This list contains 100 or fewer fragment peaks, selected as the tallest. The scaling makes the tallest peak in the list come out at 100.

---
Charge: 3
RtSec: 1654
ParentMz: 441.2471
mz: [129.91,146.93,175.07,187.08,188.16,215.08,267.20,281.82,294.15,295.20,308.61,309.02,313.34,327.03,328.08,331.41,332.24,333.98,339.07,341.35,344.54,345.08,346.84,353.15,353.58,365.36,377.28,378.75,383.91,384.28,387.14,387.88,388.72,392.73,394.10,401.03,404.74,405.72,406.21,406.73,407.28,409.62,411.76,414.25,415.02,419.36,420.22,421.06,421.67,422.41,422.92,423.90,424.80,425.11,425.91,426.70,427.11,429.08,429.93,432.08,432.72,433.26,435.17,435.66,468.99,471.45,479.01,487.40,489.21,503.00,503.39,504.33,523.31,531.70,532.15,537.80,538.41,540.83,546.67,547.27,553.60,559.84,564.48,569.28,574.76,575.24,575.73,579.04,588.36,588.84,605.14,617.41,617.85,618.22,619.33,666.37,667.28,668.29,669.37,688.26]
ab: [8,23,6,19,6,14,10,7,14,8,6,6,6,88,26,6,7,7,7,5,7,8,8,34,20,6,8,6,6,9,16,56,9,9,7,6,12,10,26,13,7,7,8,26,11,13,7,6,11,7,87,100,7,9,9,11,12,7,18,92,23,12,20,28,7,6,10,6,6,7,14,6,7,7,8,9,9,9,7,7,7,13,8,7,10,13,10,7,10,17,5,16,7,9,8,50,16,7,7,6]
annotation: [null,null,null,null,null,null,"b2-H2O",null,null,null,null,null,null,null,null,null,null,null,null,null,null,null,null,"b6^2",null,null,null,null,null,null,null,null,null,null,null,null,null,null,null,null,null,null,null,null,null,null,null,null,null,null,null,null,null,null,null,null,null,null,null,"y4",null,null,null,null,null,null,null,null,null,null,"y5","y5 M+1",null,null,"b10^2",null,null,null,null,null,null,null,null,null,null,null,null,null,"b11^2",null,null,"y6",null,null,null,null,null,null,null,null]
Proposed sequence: RKSFADNATALK
Confidence: probable
Modifications: none | Theoretical neutral mass: 1320.7150 Da | Intensity explained: 13% | Bond coverage: 5 of 11 | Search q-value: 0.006

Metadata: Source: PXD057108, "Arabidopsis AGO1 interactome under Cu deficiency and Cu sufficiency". The sample material stems from Arabidopsis thaliana. Seedlings grown 12 days on Cu-sufficient or Cu-deficient plates; TST-AGO1 complexes purified on Strep-Tactin XT; short SDS-PAGE, in-gel trypsin digestion, C18 desalting; nanoLC C18 60 min gradient, Orbitrap Fusion positive DDA Top50 with CID ion-trap MS/MS. Experimental condition: strain: Col-0; material: seedlings; time: 12 days growth; extract: Strep-Tactin affinity purification of TST-AGO1 complexes. Peptides were produced with trypsin as the protease. The instrument was Orbitrap Fusion, and the fragmentation method was CID. Fragment tolerance: 0.5 m/z.